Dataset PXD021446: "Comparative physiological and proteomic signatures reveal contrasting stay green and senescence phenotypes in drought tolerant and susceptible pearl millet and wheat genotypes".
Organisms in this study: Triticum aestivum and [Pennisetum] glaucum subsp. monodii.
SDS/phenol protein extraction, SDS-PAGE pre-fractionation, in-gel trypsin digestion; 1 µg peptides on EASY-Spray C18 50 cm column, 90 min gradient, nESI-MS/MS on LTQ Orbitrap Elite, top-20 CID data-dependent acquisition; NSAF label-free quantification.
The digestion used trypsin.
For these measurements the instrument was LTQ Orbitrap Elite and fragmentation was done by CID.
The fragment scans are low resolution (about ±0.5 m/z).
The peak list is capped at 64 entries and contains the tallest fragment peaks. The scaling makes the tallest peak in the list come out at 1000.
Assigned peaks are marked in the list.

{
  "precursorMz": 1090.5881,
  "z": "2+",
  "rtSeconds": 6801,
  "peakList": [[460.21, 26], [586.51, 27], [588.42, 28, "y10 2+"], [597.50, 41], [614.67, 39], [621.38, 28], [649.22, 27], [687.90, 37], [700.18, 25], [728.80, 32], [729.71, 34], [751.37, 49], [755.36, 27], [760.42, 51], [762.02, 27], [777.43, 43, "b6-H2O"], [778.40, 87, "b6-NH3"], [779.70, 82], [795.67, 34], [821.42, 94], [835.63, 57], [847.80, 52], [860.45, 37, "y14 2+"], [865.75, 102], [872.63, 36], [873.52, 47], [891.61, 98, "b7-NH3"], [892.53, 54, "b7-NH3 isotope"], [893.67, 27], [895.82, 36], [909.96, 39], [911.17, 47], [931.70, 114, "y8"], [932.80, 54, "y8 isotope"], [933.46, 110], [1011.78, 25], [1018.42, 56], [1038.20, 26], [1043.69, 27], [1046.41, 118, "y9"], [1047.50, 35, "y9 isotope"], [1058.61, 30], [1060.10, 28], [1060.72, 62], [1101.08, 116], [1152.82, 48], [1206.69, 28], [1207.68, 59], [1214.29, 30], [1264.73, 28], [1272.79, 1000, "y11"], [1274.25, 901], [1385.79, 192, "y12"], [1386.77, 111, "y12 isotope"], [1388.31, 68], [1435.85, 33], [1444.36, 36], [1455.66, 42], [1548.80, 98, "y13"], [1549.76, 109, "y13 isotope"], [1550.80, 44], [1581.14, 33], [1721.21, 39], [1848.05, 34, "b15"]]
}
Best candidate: EFALK(carb)YLPEDPLFQLVSK - outside chance, 35%
Observed mass: 2179.162 Da